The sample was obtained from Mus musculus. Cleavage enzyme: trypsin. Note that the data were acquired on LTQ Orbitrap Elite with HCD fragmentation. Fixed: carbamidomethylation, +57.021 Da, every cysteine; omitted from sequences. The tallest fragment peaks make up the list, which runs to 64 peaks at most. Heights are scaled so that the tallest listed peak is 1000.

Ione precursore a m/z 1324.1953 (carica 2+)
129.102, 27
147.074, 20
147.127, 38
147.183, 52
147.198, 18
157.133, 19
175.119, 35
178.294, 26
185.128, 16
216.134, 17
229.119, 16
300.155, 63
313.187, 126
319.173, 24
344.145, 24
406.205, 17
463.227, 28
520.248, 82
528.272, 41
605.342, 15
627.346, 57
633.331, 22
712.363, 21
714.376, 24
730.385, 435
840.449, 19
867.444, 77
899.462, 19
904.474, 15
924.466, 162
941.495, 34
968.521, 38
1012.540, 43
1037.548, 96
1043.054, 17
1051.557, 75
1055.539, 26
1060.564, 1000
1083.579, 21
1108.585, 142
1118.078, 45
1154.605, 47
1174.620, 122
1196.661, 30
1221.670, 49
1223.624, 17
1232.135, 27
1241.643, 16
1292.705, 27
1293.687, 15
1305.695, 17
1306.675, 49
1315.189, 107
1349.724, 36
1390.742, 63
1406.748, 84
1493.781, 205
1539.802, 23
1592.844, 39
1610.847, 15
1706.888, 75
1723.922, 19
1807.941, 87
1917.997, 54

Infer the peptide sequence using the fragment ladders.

The precursor at m/z 1324.1953 with charge 2+ has a neutral mass of 2646.376 Da.

Reading from the C-terminal end, the y series starts at water plus a proton (19.018):
y1 175.119: +156.101 = R
y3 319.173: +144.054 = a gap that could be G + S
y4 406.205: +87.032 = S
y5 463.227: +57.022 = G
y6 520.248: +57.021 = G
y7 633.331: +113.083 = L/I
y8 730.385: +97.054 = P
y9 867.444: +137.059 = H
y10 924.466: +57.022 = G
y11 1037.548: +113.082 = L/I
y12 1108.585: +71.037 = A
y13 1221.670: +113.085 = L/I
y14 1292.705: +71.035 = A
y15 1349.724: +57.019 = G
y16 1406.748: +57.024 = G
y17 1493.781: +87.033 = S
y18 1592.844: +99.063 = V
y19 1706.888: +114.044 = N
y20 1807.941: +101.053 = T
From the final y ion to the whole peptide (MH+): 839.44 = residues not identified by this step

b series, N-terminal end first, starting from the mass of a proton (1.007):
b2 185.128: +184.121 = a gap that could be A + L/I
b3 300.155: +115.027 = D
b5 528.272: +228.117 = a gap that could be D + L/I, or E + V
b ion 840.449: +312.177 = residues not identified by this step
b ion 941.495: +101.046 = T
b ion 1055.539: +114.044 = N
b ion 1154.605: +99.066 = V
b ion 1241.643: +87.038 = S
b ion 1539.802: +298.159 = residues not identified by this step
b ion 1610.847: +71.045 = A
b ion 1723.922: +113.075 = L/I
b ion 1917.997: +194.075 = a gap that could be G + H

Result: {184.121}D{228.117}{312.177}TNVSGGALALGHPLGGS{144.054}R, incomplete where a mass is shown. L stands for leucine or isoleucine, which have the same mass.

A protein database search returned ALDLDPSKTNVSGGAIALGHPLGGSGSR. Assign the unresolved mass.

184.121 = AL (calculated 184.121)
228.117 = LD (calculated 228.111)
312.177 = PSK (calculated 312.180)
144.054 = GS (calculated 144.053)
Peptide mass: 2646.373 Da (calculated).

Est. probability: 99%
Annotated peaks: a2 157.133, y1 175.119, b2 185.128, int. SK 216.134, int. LD 229.119, b3 300.155, int. PSK 313.187, y3 319.173, int. DLD 344.145, y4 406.205, y5 463.227, y6 520.248, b5 528.272, int. PSKTNV 627.346, y7 633.331, y8 730.385, b8 840.449, y9 867.444, y20++ 904.474, y10 924.466, b9 941.495, y21++ 968.521, y11 1037.548, y23-H2O++ 1051.557, b10 1055.539, y23++ 1060.564, y12 1108.585, y24++ 1118.078, b11 1154.605, y25++ 1174.620, y13 1221.670, b12-H2O 1223.624, y26++ 1232.135, b12 1241.643, y14 1292.705, precursor-H2O++ 1315.189, y15 1349.724, y16 1406.748, y17 1493.781, b16 1539.802, y18 1592.844, b17 1610.847, y19 1706.888, b18 1723.922, y20 1807.941, b20 1917.997